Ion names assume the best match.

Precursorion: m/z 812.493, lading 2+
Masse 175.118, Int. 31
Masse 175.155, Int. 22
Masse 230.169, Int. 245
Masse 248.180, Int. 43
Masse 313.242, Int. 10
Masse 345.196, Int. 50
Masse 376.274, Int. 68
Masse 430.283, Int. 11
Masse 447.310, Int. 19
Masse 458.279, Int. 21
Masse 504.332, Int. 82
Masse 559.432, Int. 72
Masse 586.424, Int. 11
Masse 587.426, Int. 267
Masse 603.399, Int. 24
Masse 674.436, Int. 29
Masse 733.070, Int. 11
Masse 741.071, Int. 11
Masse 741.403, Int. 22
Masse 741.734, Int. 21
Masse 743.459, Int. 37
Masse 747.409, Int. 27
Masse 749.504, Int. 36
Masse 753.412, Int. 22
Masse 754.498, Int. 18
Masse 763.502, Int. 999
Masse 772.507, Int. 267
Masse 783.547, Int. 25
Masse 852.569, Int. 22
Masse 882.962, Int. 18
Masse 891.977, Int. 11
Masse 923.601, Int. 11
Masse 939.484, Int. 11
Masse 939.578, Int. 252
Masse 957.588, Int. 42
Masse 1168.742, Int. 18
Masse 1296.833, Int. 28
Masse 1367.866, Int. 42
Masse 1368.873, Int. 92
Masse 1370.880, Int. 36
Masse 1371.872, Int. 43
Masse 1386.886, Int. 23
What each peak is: 376.274 = y1 +K[+229.1629], 447.310 = y2 +A, 504.332 = y3 +G, 603.399 = y4 +V, 674.436 = y5 +A, 587.426 = b1 +[+229.1629]-K[+229.1629], 783.547 = b3 +PV, 430.283 = y2-NH3, 743.459 = y6-H3PO4, 939.578 = y8-H3PO4, 852.569 = b4-H3PO4, 923.601 = b5-H3PO4, 559.432 = a1, 763.502 = precursor-H3PO4 2+, 230.169 = intact tag
Best candidate: [+229.1629]-K[+229.1629]PVS[+79.9663]AVGAK[+229.1629] - 99%
Mods: a TMT 6/10/11-plex tag on the N-terminus, a TMT 6/10/11-plex tag on K1, phosphorylation on S4 and a TMT 6/10/11-plex tag on K9
Formula: C62[13C]12H130N14[15N]3O20P
Calculated monoisotopic mass: 1622.9729 Da
Share of listed intensity explained: 69%
Taxon: Chlamydomonas reinhardtii
Stretches of unproven order: P2-V3

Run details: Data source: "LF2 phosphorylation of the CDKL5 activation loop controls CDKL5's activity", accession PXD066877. The material is from Chlamydomonas reinhardtii. The study asks how the kinase CDKL5 (LF5) is activated by LF2 and how its loss changes cilia in Chlamydomonas. Purified flagella from wild type and lf5 mutant cells, along with CDKL5 mutant and rescued strains, were compared by TMT-labelled proteomics and phosphoproteomics. Each run holds a TMT mix of several strains. Sample details: method: TMT 6-plex, Q Exactive Plus. Proteins were digested with trypsin. Fragmentation by HCD.